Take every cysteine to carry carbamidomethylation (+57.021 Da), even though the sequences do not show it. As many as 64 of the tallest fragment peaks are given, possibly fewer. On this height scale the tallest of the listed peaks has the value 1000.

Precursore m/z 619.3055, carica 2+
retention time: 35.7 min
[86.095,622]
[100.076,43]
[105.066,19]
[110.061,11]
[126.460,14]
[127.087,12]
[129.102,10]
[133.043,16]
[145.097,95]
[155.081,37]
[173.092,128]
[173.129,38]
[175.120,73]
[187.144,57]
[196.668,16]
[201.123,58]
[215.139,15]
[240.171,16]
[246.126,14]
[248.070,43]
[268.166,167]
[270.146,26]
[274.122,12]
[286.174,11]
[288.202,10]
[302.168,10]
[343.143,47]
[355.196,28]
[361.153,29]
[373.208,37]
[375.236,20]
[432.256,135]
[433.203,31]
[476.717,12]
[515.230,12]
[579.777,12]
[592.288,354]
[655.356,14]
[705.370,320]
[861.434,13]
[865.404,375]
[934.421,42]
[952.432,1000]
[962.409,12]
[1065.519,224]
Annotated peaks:
  175.120 y1 +R
  288.202 y2 +I
  375.236 y3 +S
  432.256 y4 +G
  592.288 y5 +C
  705.370 y6 +L
  865.404 y7 +C
  433.203 y7(2+)
  952.432 y8 +S
  476.717 y8(2+)
  1065.519 y9 +I
  173.092 b2 +AT
  286.174 b3 +I
  373.208 b4 +S
  934.421 y8-H2O
  155.081 b2-H2O
  268.166 b3-H2O
  355.196 b4-H2O
  515.230 b5-H2O
  145.097 a2
  173.129 int IS-CO
  187.144 int TI-CO
  201.123 int IS
  215.139 int TI
  246.126 int CL-CO
  248.070 int SC
  274.122 int CL
  343.143 int ISC-H2O
  361.153 int ISC
  86.095 imm(L/I)
  133.043 imm(C(cam))
Best hit: ATISCLCGSIR [0.99]
Chemical formula: C49H88N16O17S2
Monoisotopic mass: 1236.5955 Da
Precursor error: +0.8 ppm
Bonds covered: 9 of 10
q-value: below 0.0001
Order taken from the database: A1-T2

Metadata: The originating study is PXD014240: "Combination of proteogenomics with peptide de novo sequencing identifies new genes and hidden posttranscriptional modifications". The specimen is from Sordaria macrospora. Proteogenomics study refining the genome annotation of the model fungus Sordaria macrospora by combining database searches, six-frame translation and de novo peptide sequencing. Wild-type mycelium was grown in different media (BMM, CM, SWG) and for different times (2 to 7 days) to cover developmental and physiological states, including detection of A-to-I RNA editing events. The sample: strain: R19027 (wild type); genotype: wild type; genome: PRJNA391581; material: mycelium; time: 7 days; medium: BMM liquid medium; method: trypsin digestion, pH 8. Proteins were subjected to digestion with trypsin.